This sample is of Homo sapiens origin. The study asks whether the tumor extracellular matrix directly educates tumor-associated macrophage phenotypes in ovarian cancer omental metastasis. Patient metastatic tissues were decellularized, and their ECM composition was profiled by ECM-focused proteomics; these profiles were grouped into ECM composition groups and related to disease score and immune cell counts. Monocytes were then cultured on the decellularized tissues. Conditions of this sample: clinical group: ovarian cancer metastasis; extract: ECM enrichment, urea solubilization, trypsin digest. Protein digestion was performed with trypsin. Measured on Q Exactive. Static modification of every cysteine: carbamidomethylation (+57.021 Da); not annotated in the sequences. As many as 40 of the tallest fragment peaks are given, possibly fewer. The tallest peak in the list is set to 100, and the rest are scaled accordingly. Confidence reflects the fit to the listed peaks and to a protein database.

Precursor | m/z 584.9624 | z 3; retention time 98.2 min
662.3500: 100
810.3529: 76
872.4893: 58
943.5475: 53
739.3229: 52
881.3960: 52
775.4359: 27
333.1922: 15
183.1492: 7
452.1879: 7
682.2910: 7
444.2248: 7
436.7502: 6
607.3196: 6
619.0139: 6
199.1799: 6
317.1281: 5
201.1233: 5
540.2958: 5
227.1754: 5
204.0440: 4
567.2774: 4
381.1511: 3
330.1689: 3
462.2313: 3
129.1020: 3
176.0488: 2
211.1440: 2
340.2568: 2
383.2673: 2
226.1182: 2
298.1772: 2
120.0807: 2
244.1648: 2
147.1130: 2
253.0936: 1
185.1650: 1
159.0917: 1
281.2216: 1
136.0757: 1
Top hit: [Carbamyl]-CLIHDGAAPISLEWK (prob. 0.90)
Mods: carbamylation on the N-terminus; Theoretical neutral mass: 1751.8665 Da; Share of listed intensity explained: 84%; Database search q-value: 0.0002; Protein's organism: Homo sapiens; Observed mass: 1751.865 Da
Interpreted peaks: 662.35 (y5), 810.35 (b7), 872.49 (y7), 739.32 (b6), 881.40 (b8), 775.44 (y6), 333.19 (y2), 183.15 (internal PI-CO), 682.29 (b5), 444.22 (y3-H2O), 436.75 (y7(2+)), 199.18 (internal LI-CO), 317.13 (b2), 201.12 (internal IS), 227.18 (internal LI), 204.04 (b1), 567.28 (b4), 381.15 (internal HDGA), 330.17 (internal SLE), 462.23 (y3), 129.10 (y1-H2O), 176.05 (a1), 211.14 (internal PI), 298.18 (internal PIS), 147.11 (y1), 253.09 (internal HD), 159.09 (imm W)